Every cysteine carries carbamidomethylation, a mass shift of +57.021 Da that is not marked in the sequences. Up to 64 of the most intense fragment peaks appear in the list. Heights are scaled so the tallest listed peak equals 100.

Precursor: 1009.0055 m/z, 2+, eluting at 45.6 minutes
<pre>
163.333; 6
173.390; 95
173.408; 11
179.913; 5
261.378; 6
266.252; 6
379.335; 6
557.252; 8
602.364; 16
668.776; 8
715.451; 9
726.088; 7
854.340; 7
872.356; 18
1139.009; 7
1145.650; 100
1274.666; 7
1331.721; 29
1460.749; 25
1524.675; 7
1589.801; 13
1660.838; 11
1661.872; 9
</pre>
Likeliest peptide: DLGAAQ[+0.9840]EGEPFWLGSAVLR (90%)
Molecular formula: C91H137N23O29
Calculated monoisotopic mass: 2015.9953 Da
Species: Ferrimicrobium acidiphilum
Measured neutral mass: 2015.996 Da
Assignments: y10+ 1145.650; y12+ 1331.721; y13+ 1460.749; b9+ 872.356; y6+ 602.364; y14+ 1589.801; y15+ 1660.838; y7+ 715.451; b6+ 557.252; b9-H2O+ 854.340; y11+ 1274.666

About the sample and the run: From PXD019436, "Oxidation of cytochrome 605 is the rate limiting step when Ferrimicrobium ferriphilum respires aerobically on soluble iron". Species of origin: Ferrimicrobium acidiphilum DSM 19497. Sample details: run type: fraction series; strain: DSM 19497; material: cells; fraction: basic reverse phase fraction 11. Proteolysis: trypsin. Fragmentation: HCD; instrument: Orbitrap Fusion.